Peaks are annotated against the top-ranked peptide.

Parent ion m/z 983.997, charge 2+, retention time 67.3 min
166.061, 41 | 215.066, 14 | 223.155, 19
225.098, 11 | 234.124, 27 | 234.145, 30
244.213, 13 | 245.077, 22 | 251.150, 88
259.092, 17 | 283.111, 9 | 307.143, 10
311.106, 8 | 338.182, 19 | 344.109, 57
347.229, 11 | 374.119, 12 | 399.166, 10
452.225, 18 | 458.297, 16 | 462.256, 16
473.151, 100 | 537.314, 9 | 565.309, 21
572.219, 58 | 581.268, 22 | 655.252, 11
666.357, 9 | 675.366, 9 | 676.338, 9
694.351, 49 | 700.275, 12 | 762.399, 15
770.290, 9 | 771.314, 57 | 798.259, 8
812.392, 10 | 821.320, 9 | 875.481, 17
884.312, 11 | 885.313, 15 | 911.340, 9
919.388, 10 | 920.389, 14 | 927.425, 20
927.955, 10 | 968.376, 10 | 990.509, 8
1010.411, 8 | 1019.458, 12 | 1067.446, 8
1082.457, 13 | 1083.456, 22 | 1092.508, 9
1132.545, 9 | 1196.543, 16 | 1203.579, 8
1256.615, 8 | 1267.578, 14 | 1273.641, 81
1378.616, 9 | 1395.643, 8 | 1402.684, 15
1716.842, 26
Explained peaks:
234.15 → y2 +SK
347.23 → y3 +I
462.26 → y4 +D
675.37 → y6 +NV
762.40 → y7 +S
875.48 → y8 +L
990.51 → y9 +D
1273.64 → y11 +PW
1402.68 → y12 +E
1716.84 → y15 +SNL
251.15 → b2 +IH
338.18 → b3 +S
452.23 → b4 +N
565.31 → b5 +L
694.35 → b6 +E
1092.51 → b9 +PWD
1256.62 → y11-NH3
676.34 → b6-H2O
223.16 → a2
537.31 → a5
666.36 → a6
399.17 → internal PWD
Possible sequences: {"IHSNLEPWDLSNVDISK": "near certain, 99%"}
Formula: C87H135N23O29; Theoretical neutral mass: 1965.9796 Da; Intensity explained: 39%; Cleavages seen: 12 of 16; Source protein: Phosphoglucomutase/phosphomannomutase family protein (EHI_185280, C4M3Z6); Protein positions: 190-206; Organism: Entamoeba histolytica; Stretches of unproven order: I1-H2, P7-W8, N12-V13, S16-K17
Probable co-eluting peptide: M[Oxidation]YAGEDDLVVAEVDC[Carbamidomethyl]TANQETC[Carbamidomethyl]NKYEVHGYPTLK, charge 4, m/z 984.69; its peaks: b2 311.11, y4 458.30, b7 798.26, b8 911.34, b9 1010.41

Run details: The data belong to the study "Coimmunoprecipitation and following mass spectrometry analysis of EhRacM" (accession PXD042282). The sample derives from Entamoeba histolytica HM-1:IMSS. Recorded for this sample: strain: HM-1:IMSS; material: trophozoites; genotype: empty vector (pEhEx-HA mock); treatment: DSP crosslinking; medium: BIS medium; extract: anti-HA co-immunoprecipitation eluate. Proteins were proteolysed with trypsin. Mass spectrometer used: Orbitrap Fusion Lumos.